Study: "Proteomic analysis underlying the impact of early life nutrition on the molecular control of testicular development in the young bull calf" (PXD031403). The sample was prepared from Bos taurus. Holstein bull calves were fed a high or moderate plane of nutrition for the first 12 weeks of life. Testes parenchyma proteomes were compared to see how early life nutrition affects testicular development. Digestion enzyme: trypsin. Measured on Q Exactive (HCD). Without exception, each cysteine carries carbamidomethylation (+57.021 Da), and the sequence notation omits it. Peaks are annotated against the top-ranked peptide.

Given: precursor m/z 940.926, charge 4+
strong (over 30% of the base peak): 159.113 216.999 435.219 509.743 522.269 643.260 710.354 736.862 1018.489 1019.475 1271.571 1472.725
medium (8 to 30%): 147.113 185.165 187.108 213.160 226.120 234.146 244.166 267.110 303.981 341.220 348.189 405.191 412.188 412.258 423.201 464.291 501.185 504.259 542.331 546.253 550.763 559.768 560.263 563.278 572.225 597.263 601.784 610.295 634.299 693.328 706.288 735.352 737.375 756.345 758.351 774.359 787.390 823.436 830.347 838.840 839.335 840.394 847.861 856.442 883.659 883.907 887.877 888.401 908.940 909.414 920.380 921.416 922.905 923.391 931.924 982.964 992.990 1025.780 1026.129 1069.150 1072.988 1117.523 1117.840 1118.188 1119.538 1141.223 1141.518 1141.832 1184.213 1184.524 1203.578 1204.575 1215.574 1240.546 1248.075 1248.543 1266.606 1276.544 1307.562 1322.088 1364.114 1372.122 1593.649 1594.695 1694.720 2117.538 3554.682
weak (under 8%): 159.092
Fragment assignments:
mz,ion
147.11,y1
159.09,imm(W)
267.11,b2
405.19,b4-H2O
423.20,b4
504.26,b5-H2O
509.74,y8 2+
522.27,b5
550.76,b11-H2O 2+
559.77,b11 2+
597.26,internal PQADNA
601.78,b12-NH3 2+
610.30,b12 2+
634.30,y5
693.33,b14-H2O 2+
735.35,y6
758.35,b15-NH3 2+
982.96,b18 2+
1018.49,y8
1119.54,y9
1266.61,y10
1271.57,y21 2+
1322.09,y22 2+
1372.12,b25 2+
Sequences that fit:
  EHGVVPQADNATPSERFEGPCTDFTPWTTEEQK (prob. 90%)
Elemental formula: C162H238N44O58S; Monoisotopic mass: 3759.6747 Da; Backbone bonds with an ion: 12 of 32; Residues the ladder does not order: E1-H2, G3-V4, P6-A11, P13-E18, G19-D23, P26-W27, T29-Q32